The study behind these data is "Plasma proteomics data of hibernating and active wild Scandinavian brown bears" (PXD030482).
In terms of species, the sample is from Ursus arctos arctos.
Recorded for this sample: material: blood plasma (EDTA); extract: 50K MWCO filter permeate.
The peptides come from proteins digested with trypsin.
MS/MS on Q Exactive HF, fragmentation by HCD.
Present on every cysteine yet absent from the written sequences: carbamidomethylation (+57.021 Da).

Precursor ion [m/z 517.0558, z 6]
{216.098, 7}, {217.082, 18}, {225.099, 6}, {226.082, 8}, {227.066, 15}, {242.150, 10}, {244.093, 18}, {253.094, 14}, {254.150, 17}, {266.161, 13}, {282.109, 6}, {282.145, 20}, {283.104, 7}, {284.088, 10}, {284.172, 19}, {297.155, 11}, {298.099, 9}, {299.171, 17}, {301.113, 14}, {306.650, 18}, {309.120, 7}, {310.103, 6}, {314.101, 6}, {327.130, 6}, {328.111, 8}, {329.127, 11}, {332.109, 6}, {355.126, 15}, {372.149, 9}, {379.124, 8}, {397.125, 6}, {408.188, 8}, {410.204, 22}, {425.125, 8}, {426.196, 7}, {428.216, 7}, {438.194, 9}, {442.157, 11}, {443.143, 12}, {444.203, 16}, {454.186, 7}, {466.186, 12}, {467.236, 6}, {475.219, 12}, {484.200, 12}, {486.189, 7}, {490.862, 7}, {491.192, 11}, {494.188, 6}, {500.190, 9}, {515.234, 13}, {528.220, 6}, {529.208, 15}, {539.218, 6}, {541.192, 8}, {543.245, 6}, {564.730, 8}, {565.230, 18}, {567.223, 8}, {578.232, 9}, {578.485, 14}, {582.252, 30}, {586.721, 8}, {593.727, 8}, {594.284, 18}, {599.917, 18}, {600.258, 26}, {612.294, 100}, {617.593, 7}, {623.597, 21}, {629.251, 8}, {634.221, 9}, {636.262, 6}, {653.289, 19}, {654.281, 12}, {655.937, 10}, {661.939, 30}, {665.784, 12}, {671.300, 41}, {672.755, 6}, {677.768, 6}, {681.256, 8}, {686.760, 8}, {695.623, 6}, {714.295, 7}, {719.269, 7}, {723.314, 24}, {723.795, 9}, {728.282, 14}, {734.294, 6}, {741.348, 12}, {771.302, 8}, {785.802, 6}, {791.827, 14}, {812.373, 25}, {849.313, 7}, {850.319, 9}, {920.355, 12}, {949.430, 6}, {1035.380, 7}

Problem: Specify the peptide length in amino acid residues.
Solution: Residues: 28.

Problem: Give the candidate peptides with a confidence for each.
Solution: EGLQGDAVQDTDASQHDHEDHAEPACHK
Est. probability: 99%

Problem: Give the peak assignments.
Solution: y5 at 612.294 | b7 at 671.300 | y17(3+) at 661.939 | b6-H2O at 582.252 | b6 at 600.258 | y7 at 812.373 | b4-H2O at 410.204 | y16(3+) at 623.597 | b3-H2O at 282.145 | y2 at 284.172 | b7-H2O at 653.289 | internal QD at 244.093 | y5(2+) at 306.650 | y15(3+) at 599.917 | internal DT at 217.082 | internal GLQ at 299.171 | y3 at 444.203 | internal QGD at 301.113 | internal HD at 253.094 | y13(2+) at 791.827 | y4 at 515.234 | y2-H2O at 266.161 | y8(2+) at 475.219 | y11(2+) at 665.784 | internal PACH at 466.186 | internal PAC at 329.127 | internal LQ at 242.150 | internal QGDA at 372.149 | internal CH at 298.099 | b4 at 428.216 | internal SQ at 216.098 | y12-H2O(2+) at 714.295 | y13(3+) at 528.220 | y8 at 949.430 | internal DTD-H2O at 314.101 | internal DTD at 332.109 | y18(3+) at 695.623 | internal HD-CO at 225.099

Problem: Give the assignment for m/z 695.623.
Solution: mz=695.623; ion=y18(3+); description=the last 18 residues (TDASQHDHEDHAEPACHK), charge 3+